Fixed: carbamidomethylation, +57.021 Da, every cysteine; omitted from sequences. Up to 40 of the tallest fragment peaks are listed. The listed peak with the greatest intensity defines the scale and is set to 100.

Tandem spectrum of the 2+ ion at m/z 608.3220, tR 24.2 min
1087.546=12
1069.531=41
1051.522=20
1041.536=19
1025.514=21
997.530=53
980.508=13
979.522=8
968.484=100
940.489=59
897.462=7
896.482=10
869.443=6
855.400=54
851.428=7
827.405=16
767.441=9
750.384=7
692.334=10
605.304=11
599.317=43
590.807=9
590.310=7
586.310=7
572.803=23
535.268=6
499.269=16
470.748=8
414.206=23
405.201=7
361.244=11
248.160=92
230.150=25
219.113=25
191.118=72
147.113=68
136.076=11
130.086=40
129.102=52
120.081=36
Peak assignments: b8 at 968.48 | y2 at 248.16 | a2 at 191.12 | y1 at 147.11 | a8 at 940.49 | b7 at 855.40 | y8 at 997.53 | y1-18 at 129.10 | parent-18^2 at 599.32 | b9 at 1069.53 | y1-17 at 130.09 | immonium F at 120.08 | y2-18 at 230.15 | b2 at 219.11 | y9^2 at 572.80 | b9-18 at 1051.52 | a9 at 1041.54 | y8^2 at 499.27 | a7 at 827.41 | y8-17 at 980.51 | immonium Y at 136.08 | b5 at 605.30 | y3 at 361.24 | y7 at 896.48 | b6 at 692.33 | y6 at 767.44 | y8-18 at 979.52 | b9^2 at 535.27
Candidates:
* AFTERSYLTK (99%)
Modifications: none | Elemental formula: C55H86N14O17 | Calculated monoisotopic mass: 1214.6295 Da | Explained intensity: 89% | Cleavages seen: 9 of 9 | Measured neutral mass: 1214.629 Da

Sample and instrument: The sample: run type: standard. The technique used to fragment the peptides was HCD. Sample: chemically synthesised peptides.